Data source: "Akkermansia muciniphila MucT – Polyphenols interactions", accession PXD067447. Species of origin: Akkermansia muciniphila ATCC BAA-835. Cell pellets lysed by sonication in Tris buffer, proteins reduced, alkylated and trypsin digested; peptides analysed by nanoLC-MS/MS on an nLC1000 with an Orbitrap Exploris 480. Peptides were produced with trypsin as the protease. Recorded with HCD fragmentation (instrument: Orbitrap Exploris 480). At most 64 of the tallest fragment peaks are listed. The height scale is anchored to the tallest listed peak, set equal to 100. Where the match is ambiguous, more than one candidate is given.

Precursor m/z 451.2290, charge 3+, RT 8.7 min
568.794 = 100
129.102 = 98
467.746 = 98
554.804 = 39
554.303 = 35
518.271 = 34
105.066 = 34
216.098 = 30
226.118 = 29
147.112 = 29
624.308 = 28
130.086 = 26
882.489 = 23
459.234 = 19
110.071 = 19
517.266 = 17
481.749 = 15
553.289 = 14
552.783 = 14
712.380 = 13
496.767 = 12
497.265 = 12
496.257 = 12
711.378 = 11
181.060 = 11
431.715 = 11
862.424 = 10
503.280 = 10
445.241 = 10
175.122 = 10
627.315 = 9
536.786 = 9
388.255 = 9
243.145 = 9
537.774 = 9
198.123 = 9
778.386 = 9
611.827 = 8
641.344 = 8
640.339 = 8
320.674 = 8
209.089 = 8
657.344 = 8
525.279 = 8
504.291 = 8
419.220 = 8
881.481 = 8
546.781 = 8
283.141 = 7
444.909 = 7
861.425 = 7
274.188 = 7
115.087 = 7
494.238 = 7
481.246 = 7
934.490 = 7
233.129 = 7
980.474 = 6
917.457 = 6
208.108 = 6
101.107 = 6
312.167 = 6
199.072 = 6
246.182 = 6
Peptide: SQTTPYNATGRR
P(correct): 0.90
Modified residues: none | Intensity explained: 33% | Bonds covered: 5 of 11 | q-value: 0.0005 | From protein: Small ribosomal subunit protein uS9 (rpsI, B2URH5) | Residues: 2-13 | Organism: Akkermansia muciniphila | Measured neutral mass: 1350.665 Da | Stretches of unproven order: S1-Q2, Y6-R11
Peak annotations:
175.122 y1
199.072 b2-17
216.098 b2
419.220 y7^2+
459.234 y8-17^2+
467.746 y8^2+
518.271 y9^2+
568.794 y10^2+
624.308 y11-17^2+
657.344 y6-17
917.457 y8-17
934.490 y8
Further peaks fit a co-eluting peptide: KNPQGLAHDAAVK (3+), giving y1 147.112, b2 243.145, y2 246.182, y4 388.255, y5 503.280, b5 525.279, y6 640.339, y7 711.378, y9 881.481